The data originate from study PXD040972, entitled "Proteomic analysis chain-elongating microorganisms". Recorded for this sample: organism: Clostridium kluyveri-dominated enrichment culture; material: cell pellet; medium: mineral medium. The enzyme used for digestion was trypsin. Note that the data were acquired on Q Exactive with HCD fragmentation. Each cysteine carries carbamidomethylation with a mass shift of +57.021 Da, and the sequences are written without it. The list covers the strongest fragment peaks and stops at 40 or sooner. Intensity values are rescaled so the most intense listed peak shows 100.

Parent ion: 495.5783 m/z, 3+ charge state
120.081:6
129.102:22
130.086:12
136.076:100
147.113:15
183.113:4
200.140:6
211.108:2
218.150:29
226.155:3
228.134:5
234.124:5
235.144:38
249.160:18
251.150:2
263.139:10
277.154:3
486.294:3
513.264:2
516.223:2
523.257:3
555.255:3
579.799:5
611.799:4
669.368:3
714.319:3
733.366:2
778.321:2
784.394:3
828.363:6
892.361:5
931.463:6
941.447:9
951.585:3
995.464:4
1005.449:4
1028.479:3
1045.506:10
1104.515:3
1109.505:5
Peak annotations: y1 at 147.113 | y2 at 218.150 | y6 at 733.366 | y8 at 995.464 | y9 at 1109.505 | y9^2 at 555.255 | y10^2 at 611.799 | b2 at 263.139 | y1-H2O at 129.102 | y1-NH3 at 130.086 | y2-H2O at 200.140 | y5-CH4SO at 513.264 | y6-CH4SO at 669.368 | y7-CH4SO at 784.394 | y8-CH4SO at 931.463 | y9-CH4SO at 1045.506 | y9-CH4SO^2 at 523.257 | y10-CH4SO^2 at 579.799 | a2 at 235.144 | internal IN at 228.134 | internal YI-CO at 249.160 | internal YI at 277.154 | internal DRPM(ox) at 516.223 | immonium F at 120.081 | immonium Y at 136.076
Top candidate: VYINFDRPM(ox)DAK 99%
Molecular formula: C66H101N17O20S
Monoisotopic mass: 1483.7130 Da
Explained intensity: 85%
Bond coverage: 6 of 11